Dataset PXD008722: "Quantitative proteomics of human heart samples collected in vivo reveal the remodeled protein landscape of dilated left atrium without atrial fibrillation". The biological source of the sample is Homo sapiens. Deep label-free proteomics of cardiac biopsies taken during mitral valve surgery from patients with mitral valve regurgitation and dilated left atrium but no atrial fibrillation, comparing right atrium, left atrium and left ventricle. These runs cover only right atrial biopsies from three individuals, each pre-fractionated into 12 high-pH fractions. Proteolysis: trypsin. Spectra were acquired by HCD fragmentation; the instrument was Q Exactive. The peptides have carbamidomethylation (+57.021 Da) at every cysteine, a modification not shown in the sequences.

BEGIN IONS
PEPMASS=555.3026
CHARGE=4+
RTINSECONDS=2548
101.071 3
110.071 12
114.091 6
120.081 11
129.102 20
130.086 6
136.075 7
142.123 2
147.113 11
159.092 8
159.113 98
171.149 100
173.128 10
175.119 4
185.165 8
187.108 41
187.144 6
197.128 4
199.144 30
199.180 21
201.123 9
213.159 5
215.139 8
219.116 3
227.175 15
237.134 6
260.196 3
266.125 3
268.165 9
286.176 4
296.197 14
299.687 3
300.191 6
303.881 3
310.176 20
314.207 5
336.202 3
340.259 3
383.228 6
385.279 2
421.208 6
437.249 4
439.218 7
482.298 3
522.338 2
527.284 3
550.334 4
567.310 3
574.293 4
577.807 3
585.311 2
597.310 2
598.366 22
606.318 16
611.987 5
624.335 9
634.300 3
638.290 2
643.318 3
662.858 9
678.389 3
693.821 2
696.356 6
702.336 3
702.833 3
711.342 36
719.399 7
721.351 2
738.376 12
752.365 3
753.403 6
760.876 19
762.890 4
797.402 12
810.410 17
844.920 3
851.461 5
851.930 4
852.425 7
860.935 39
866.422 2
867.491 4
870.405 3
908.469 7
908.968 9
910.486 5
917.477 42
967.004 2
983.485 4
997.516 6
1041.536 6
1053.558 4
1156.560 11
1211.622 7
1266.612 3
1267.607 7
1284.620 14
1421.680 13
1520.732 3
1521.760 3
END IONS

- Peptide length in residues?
  It contains 19 residues.

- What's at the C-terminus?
  Lysine, i.e. K.

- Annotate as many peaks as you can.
  147.11 is y1 +K, 310.18 is y2 +Y, 439.22 is y3 +E, 567.31 is y4 +K, 624.34 is y5 +G, 738.38 is y6 +N, 851.46 is y7 +L, 1041.54 is y8 +W[Trp->Kynurenin], 1156.56 is y9 +D, 1284.62 is y10 +Q, 1421.68 is y11 +H, 711.34 is y11 2+, 760.88 is y12 2+ +V, 810.41 is y13 2+ +V, 860.94 is y14 2+ +T, 574.29 is y14 3+, 917.48 is y15 2+ +L, 611.99 is y15 3+, 967.00 is y16 2+ +V, 199.14 is b2 +VV, 286.18 is b3 +S, 129.10 is y1-H2O, 130.09 is y1-NH3, 421.21 is y3-H2O, 606.32 is y5-H2O, 721.35 is y6-NH3, 1266.61 is y10-H2O, 634.30 is y10-NH3 2+, 702.34 is y11-H2O 2+, 702.83 is y11-NH3 2+, 752.37 is y12-NH3 2+, 851.93 is y14-H2O 2+, 852.43 is y14-NH3 2+, 908.47 is y15-H2O 2+, 908.97 is y15-NH3 2+, 268.17 is b3-H2O, 171.15 is a2, 159.11 is int VS-CO, 173.13 is int TV-CO, 185.17 is int VL-CO, 187.11 is int VS, 187.14 is int LT-CO, 197.13 is int LT-H2O, 201.12 is int TV, 213.16 is int VL, 215.14 is int LT, 237.13 is int VH, 266.13 is int HQ, 296.20 is int VLT-H2O, 300.19 is int SVL, 314.21 is int VLT, 336.20 is int VVH, 437.25 is int TVVH, 101.07 is Imm-Q, 110.07 is Imm-H, 136.08 is Imm-Y, 159.09 is Imm-W

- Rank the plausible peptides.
  1. VVSVLTVVHQDW[Trp->Kynurenin]LNGKEYK, probable, 90%

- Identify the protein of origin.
  Immunoglobulin heavy constant gamma 2 (IGHG2, P01859), residues 181 to 199.

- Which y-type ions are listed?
  y1, y2, y3, y4, y5, y6, y7, y8, y9, y10, y11, y12, y13, y14, y15 and y16.